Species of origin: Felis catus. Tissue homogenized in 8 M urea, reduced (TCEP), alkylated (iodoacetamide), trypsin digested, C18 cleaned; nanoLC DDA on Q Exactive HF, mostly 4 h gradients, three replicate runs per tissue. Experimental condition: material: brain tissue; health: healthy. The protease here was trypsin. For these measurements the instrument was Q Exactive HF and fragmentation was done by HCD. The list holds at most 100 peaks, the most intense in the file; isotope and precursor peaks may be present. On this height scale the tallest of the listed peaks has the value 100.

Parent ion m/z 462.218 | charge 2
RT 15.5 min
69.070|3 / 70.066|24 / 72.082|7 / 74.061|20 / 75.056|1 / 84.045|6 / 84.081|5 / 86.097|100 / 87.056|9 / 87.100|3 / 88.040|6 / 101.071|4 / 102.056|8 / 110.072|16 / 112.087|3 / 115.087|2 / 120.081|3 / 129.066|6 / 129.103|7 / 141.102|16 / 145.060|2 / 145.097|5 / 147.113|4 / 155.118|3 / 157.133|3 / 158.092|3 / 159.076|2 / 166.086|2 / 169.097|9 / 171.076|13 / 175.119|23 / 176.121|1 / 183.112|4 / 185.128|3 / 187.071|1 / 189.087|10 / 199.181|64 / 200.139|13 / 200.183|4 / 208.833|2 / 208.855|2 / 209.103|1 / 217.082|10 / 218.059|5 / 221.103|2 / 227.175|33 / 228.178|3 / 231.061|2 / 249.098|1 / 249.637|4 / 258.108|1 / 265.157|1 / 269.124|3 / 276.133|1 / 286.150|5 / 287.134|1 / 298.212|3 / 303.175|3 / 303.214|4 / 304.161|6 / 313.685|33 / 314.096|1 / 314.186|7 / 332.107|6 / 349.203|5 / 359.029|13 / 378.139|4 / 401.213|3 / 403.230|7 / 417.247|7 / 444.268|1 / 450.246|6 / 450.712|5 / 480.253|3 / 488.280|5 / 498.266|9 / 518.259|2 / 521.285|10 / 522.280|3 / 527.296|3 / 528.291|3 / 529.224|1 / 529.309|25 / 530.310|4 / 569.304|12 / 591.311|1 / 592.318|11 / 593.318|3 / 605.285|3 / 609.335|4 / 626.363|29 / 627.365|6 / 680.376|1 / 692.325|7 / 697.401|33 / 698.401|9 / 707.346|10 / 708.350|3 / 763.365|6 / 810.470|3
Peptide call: TDDAAFQR (prob. 99%)
Share of listed intensity explained: 18%
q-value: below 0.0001
Protein: Protein S100 (S100A4, A0ABI7WR36)
Residues: 82-89
Taxon: Felis catus
Ions assigned:
74.061 a1
84.045 imm. Q-NH3
88.040 imm. D
101.071 imm. Q
112.087 imm. R-NH3
120.081 imm. F
158.092 y1-NH3
175.119 y1
176.121 y1 isotope
189.087 a2
217.082 b2
286.150 y2-NH3
303.175 y2
314.096 b3-H2O
332.107 b3
450.246 y3
521.285 y4
592.318 y5
593.318 y5 isotope
707.346 y6
708.350 y6 isotope
Probable second peptide in the scan: NIEEHASSDVER, charge 3, m/z 462.55; its peaks: y2 304.161, y3 403.230, y4 518.259, y5 605.285, y6 692.325